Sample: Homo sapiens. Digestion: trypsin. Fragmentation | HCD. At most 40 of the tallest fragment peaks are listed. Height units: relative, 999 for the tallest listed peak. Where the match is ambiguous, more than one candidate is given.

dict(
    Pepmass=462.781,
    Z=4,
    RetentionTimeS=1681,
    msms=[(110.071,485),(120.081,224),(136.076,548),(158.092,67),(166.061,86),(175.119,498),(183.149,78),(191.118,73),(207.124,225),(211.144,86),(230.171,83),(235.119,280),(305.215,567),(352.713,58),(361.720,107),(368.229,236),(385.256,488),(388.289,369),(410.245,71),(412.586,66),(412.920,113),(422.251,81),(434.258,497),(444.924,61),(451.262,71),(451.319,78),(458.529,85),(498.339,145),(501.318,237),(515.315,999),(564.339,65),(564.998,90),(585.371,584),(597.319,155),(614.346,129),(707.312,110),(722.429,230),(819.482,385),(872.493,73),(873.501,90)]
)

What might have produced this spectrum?
- [TMTpro]-EYK[TMTpro]PHSIPLR (firm)

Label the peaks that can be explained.
110.07 Imm-H | 136.08 Imm-Y | 158.09 y1-NH3 | 175.12 y1 | 183.15 int(IP-CO) | 207.12 int(PH-CO) | 211.14 int(IP) | 235.12 int(PH) | 305.22 whole tag | 352.71 y6-H2O++ | 361.72 y6++ | 368.23 y3-NH3 | 385.26 y3 | 410.25 y7++ | 434.26 b1 | 498.34 y4 | 515.32 b3++ | 585.37 y5 | 597.32 b2 | 722.43 y6 | 819.48 y7

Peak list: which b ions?
b1, b2 and b3.

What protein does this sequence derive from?
Lysine-specific demethylase 5C (KDM5C, P41229), residues 189 to 198 (not unique: other genes encoding it, 1).

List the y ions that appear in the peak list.
y1, y3, y4, y5, y6 and y7.